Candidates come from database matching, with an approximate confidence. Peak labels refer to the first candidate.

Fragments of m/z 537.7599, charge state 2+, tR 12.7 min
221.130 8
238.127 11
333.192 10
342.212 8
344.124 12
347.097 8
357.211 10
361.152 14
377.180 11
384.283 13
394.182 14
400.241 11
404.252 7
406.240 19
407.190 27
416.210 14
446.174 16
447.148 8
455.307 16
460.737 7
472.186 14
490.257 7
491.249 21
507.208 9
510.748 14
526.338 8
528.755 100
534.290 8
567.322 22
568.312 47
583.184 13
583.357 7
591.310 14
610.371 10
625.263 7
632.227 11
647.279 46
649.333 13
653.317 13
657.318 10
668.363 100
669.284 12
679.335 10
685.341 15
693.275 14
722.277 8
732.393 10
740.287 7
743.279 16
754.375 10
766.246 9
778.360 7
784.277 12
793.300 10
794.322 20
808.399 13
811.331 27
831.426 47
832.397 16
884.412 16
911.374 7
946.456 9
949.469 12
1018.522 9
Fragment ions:
  404.252 y4
  528.755 parent-H2O 2+
  567.322 y5
  668.363 y6
  740.287 b6-H2O
  811.331 b7-H2O
  831.426 y7
  911.374 b8-NH3
  946.456 y8
Call: QDYTYSAVK (almost certain, 99%)
Calculated monoisotopic mass: 1073.5029 Da | Precursor error: +2.1 ppm | Share of listed intensity explained: 31% | Backbone bonds with an ion: 5 of 8 | From protein: Calcium uniporter regulatory subunit MCUb, mitochondrial (MCUB, Q9NWR8) | Residues: 272-280 | Order taken from the database: S6-K9

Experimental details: Species in the dataset: Caenorhabditis elegans and Homo sapiens. Experimental condition: strain: Flp-In T-REx 293 (HEK293-derived). The peptides come from proteins digested with trypsin. Analysis was carried out on timsTOF Pro.